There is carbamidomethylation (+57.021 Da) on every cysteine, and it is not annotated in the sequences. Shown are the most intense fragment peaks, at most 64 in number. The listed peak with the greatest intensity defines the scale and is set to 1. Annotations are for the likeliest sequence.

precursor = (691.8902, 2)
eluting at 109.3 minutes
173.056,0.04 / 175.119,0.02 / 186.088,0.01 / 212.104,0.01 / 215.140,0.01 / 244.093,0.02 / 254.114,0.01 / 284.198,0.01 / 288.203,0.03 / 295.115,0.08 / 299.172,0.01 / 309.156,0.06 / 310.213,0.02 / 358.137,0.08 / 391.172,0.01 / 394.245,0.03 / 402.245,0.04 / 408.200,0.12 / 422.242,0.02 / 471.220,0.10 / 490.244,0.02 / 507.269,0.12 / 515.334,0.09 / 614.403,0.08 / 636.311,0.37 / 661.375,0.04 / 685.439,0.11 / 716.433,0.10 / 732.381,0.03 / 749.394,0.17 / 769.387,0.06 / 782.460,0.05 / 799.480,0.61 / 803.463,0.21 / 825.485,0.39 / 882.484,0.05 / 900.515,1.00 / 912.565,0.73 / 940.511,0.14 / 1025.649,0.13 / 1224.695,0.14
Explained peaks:
173.06  b1+
175.12  y1+
186.09  int. AN
244.09  b2+
284.20  int. AVI
299.17  int. ANL
358.14  b3+
402.25  y3+
471.22  b4+
515.33  y4+
614.40  y5+
685.44  y6+
769.39  b7+
782.46  y7-NH3+
799.48  y7+
912.57  y8+
1025.65  y9+
Top candidate: [Carbamyl]-EANLLNAVIVQR (0.90)
Modifications: carbamylation on the N-terminus
Chemical formula: C59H103N19O19
Precursor error: -1.4 ppm
Matched intensity: 41%
Protein's organism: Homo sapiens
Observed mass: 1381.766 Da
Residues whose order the peaks leave open: V10-Q11

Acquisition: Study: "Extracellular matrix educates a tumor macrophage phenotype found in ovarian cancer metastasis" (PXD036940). Organism: Homo sapiens. The sample: clinical group: ovarian cancer metastasis; extract: ECM enrichment, urea solubilization, trypsin digest. Peptides were generated by digestion with trypsin. Data acquired on Q Exactive.